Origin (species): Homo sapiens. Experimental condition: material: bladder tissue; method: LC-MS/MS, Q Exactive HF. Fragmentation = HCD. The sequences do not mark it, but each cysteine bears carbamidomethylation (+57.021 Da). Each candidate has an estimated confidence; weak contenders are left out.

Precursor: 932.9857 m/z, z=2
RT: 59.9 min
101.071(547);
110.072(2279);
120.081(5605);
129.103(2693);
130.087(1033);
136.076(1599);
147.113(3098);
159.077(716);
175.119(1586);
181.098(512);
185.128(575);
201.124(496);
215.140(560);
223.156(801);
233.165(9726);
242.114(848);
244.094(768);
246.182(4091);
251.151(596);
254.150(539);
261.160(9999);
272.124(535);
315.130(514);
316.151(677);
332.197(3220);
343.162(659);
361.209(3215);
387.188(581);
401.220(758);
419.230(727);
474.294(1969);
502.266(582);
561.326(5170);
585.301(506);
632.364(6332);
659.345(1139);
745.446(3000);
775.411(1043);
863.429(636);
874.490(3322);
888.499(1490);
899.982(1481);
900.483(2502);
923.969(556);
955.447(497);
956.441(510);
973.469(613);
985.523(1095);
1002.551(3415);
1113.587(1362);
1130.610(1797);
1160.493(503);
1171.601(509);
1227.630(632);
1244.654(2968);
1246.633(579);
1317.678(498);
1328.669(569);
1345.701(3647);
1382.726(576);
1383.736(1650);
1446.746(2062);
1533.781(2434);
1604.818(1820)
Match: FLASTTNQQEIASLDVK
Confidence in the match: 99%
Bond coverage: 15 of 16 | Taxon: Homo sapiens | Measured neutral mass: 1863.957 Da
Peak annotations: 147.113 is y1+, 246.182 is y2+, 361.209 is y3+, 474.294 is y4+, 561.326 is y5+, 632.364 is y6+, 745.446 is y7+, 874.490 is y8+, 1002.551 is y9+, 1130.610 is y10+, 1244.654 is y11+, 1345.701 is y12+, 1446.746 is y13+, 1533.781 is y14+, 1604.818 is y15+, 261.160 is b2+, 332.197 is b3+, 419.230 is b4+, 863.429 is b8+, 129.103 is y1-H2O+, 130.087 is y1-NH3+, 985.523 is y9-NH3+, 1113.587 is y10-NH3+, 1227.630 is y11-NH3+, 1328.669 is y12-NH3+, 401.220 is b4-H2O+, 502.266 is b5-H2O+, 973.469 is b9-H2O+, 233.165 is a2+, 159.077 is AS internal, 185.128 is LA internal, 201.124 is SL internal, 316.151 is SLD internal, 387.188 is ASLD internal, 101.071 is imm Q, 120.081 is imm F